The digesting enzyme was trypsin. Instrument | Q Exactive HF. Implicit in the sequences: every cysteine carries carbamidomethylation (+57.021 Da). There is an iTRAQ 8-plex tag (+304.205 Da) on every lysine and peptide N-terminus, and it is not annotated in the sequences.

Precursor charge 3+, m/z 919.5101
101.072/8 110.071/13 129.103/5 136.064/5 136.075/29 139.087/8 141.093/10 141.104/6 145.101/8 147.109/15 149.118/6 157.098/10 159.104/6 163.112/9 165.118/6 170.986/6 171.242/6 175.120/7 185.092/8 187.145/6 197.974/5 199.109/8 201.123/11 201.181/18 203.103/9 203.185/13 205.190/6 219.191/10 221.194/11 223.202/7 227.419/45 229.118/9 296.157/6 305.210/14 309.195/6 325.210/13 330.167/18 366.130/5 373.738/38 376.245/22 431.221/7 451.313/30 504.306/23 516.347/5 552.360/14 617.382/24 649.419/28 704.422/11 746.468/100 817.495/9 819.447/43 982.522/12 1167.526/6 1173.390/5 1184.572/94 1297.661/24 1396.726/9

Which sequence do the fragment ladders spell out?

Precursor at m/z 919.5101 and 3+, hence neutral mass 2755.508 Da.

y ions in order from the C-terminus, measured from water plus a proton (19.018):
y1 451.313: +432.295 = K(+304.21)
y2 552.360: +101.047 = T
y3 649.419: +97.059 = P
y4 746.468: +97.049 = P
y5 817.495: +71.027 = A
From the last y ion to the intact peptide (MH+): 1939.02 = residues not identified by this step

b series, read from the N-terminus, beginning at a proton (1.007):
b1 376.245: +375.238 = A with the terminal +304.21
b2 504.306: +128.061 = Q
b3 617.382: +113.076 = L/I
b4 704.422: +87.040 = S
b5 819.447: +115.025 = D
b6 982.522: +163.075 = Y
b8 1184.572: +202.050 = a gap consistent with D + S
b9 1297.661: +113.089 = L/I
b10 1396.726: +99.065 = V

Across the two ladders, b 1396.726 to the complement of y 817.495: 543.30 = residues not identified by this step

Sequence with mass gaps: AQLSDY[202.050]LV[543.30]APPTK. L is written for L/I.

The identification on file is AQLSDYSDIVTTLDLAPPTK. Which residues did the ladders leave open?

The gap of 202.050 is SD, calculated 202.059.
The gap of 543.30 is TTLDL, calculated 543.290.
Peptide mass: 2755.511 Da (calculated).

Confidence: 0.99
Peak assignments: 746.468 -> y4; 1184.572 -> b8; 819.447 -> b5; 373.738 -> y4++; 451.313 -> y1; 136.075 -> Y immonium; 649.419 -> y3; 617.382 -> b3; 1297.661 -> b9; 504.306 -> b2; 376.245 -> b1; 305.210 -> cleaved tag; 552.360 -> y2; 325.210 -> y3++; 982.522 -> b6; 704.422 -> b4; 201.123 -> int LS; 229.118 -> int DI; 203.103 -> int TT; 1396.726 -> b10; 817.495 -> y5; 185.092 -> int TT-H2O; 101.072 -> Q immonium; 296.157 -> int PPT; 1167.526 -> b8-NH3; 366.130 -> int SDY